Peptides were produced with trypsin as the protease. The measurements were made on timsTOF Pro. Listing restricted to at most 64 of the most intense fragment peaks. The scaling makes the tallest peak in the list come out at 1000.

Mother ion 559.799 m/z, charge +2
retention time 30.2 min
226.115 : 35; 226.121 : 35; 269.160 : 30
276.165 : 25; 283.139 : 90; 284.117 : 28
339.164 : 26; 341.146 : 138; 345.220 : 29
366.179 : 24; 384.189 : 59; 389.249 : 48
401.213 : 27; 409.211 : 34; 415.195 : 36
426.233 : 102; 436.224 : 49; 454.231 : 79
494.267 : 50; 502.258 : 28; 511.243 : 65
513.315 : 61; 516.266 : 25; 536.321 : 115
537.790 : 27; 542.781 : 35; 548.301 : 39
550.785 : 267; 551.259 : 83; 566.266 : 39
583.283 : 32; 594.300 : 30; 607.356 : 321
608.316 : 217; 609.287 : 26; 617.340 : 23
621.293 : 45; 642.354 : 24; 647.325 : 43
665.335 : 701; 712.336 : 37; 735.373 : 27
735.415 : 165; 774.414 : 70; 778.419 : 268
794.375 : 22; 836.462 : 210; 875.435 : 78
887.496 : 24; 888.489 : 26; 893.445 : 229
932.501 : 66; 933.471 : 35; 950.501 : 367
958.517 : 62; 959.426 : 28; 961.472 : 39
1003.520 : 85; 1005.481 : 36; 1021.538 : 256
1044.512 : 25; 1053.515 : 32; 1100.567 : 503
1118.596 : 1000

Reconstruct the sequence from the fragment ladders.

Precursor m/z = 559.799, charge = 2+, neutral mass = 1117.583 Da.

The y series is read from the C-terminus and starts from water plus a proton (19.018):
y2 276.165: +257.147 = a mass that would fit E + K, or R + T
y3 389.249: +113.084 = L/I
y4 536.321: +147.072 = F
y5 607.356: +71.035 = A
y6 735.415: +128.059 = Q
y7 836.462: +101.047 = T
y8 950.501: +114.039 = N
y9 1021.538: +71.037 = A
Difference between MH+ and the last y ion: 97.05 = P

In the b series, reading runs from the N-terminus and begins at a proton (1.007):
b ion 283.139: +282.132 = a stretch of undetermined residues
b ion 384.189: +101.050 = T
b ion 583.283: +199.094 = a mass that would fit A + Q

These steps get as far as PANTQAFL(257.147 Da), leaving the gaps open. Mass does not tell L from I, so L stands for either.

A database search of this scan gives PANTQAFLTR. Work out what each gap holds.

Gap 257.147 -> TR (257.149)
Its calculated mass is 1117.588 Da, and the precursor gives 1117.583.

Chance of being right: 99%
Peaks accounted for:
- 1118.60: precursor
- 950.50: y8
- 607.36: y5
- 1021.54: y9
- 836.46: y7
- 735.42: y6
- 536.32: y4
- 283.14: b3
- 1003.52: y9-H2O
- 932.50: y8-H2O
- 384.19: b4
- 389.25: y3
- 566.27: b6-NH3
- 712.34: b7-H2O
- 415.20: int. ANTQ
- 933.47: y8-NH3
- 583.28: b6
- 276.17: y2
- 366.18: b4-H2O